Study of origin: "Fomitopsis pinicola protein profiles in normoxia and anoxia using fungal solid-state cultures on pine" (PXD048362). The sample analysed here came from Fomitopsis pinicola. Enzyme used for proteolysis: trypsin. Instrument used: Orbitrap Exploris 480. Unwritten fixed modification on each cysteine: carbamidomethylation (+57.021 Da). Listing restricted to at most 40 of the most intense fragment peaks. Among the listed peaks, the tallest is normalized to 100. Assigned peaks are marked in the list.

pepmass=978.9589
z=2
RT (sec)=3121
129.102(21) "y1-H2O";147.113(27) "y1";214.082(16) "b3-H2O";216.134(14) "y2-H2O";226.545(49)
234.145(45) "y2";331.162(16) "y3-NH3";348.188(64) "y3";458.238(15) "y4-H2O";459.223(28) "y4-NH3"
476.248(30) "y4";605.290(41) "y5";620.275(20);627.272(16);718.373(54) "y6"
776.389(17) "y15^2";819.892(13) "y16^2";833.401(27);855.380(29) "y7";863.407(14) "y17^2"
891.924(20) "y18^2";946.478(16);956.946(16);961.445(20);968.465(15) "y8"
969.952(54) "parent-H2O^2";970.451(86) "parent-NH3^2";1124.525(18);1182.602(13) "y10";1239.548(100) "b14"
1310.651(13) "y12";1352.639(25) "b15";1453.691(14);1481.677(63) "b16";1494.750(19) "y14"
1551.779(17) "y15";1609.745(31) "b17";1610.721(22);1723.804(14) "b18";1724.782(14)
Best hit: SSGSSGPSGATIIDIEQNSK plus a sodium ion in place of a proton (+21.982 Da), site not determined
Confidence: highly likely